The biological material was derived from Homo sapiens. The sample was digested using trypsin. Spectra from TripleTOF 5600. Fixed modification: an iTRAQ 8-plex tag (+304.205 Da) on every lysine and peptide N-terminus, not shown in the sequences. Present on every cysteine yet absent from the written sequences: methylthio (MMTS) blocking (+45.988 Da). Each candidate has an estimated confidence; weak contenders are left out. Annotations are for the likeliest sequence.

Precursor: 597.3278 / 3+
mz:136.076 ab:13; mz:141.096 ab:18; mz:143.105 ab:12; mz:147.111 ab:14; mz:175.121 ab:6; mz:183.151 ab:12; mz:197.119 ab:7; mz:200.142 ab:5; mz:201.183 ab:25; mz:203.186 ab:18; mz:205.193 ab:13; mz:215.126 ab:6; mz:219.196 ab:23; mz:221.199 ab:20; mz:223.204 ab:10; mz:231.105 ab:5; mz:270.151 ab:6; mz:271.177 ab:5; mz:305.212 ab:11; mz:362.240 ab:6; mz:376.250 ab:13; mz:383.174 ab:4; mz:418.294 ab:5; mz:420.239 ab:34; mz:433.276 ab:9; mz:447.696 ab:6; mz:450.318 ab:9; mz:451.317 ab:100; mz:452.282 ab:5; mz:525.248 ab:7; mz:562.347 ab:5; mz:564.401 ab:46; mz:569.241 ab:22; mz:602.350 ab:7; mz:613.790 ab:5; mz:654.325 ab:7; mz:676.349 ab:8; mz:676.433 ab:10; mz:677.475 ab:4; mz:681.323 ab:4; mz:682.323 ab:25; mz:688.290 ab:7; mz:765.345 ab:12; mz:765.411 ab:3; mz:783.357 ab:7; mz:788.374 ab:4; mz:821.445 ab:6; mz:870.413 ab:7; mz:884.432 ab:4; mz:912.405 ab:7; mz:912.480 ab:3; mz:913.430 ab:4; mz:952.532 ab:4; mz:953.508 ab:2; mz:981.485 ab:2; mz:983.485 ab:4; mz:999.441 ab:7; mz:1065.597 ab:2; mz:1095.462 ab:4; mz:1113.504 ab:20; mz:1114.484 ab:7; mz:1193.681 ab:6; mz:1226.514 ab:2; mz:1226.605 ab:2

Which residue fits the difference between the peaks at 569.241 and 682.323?
The spacing comes out at 113.082. That corresponds to leucine or isoleucine (L/I), residue mass 113.084.

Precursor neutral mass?
Neutral mass = 3 × (m/z − 1.00728) = 1788.962 Da.

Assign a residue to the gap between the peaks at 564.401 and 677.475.
The observed gap, 113.074, agrees with the residue mass of leucine or isoleucine (L/I), 113.084.

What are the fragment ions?
- y1, 451.317
- y2, 564.401
- y3, 677.475
- b1, 420.239
- b2, 569.241
- b3, 682.323
- b4, 783.357
- b5, 912.405
- b6, 999.441
- b7, 1113.504
- b4-H2O, 765.345
- b7-H2O, 1095.462
- a3, 654.325
- cleaved tag, 305.212

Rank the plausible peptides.
DCLTESNLIK, very high

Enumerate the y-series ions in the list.
y1, y2 and y3.